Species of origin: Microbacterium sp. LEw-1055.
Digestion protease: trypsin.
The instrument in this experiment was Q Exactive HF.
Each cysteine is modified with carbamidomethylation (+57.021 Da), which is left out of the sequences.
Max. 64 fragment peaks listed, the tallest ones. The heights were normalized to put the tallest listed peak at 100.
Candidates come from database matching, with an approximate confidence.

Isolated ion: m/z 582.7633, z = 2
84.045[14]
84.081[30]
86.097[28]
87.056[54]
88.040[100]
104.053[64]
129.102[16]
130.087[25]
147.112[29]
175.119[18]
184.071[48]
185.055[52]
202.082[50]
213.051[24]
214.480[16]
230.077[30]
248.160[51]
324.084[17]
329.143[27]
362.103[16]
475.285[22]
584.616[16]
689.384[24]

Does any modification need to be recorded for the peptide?
No reportable modification.

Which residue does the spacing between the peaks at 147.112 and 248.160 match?
It works out to 101.048, which fits threonine (T) (residue mass 101.048).

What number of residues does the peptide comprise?
A total of 10 residues.

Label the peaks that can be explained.
m/z 147.11: y1
m/z 248.16: y2
m/z 475.29: y4
m/z 689.38: y6
m/z 230.08: b2
m/z 129.10: y1-H2O
m/z 130.09: y1-NH3
m/z 213.05: b2-NH3
m/z 87.06: a1
m/z 202.08: a2
m/z 329.14: int. DVN
m/z 362.10: int. DDM
m/z 84.08: Imm-K-NH3
m/z 86.10: Imm-L/I
m/z 88.04: Imm-D
m/z 104.05: Imm-M

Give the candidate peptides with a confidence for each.
NDDMDVNITK 99%

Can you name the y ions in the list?
y1, y2, y4 and y6.

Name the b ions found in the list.
b2.

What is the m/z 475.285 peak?
m/z 475.285 is y4: the last 4 residues (NITK), charge 1+.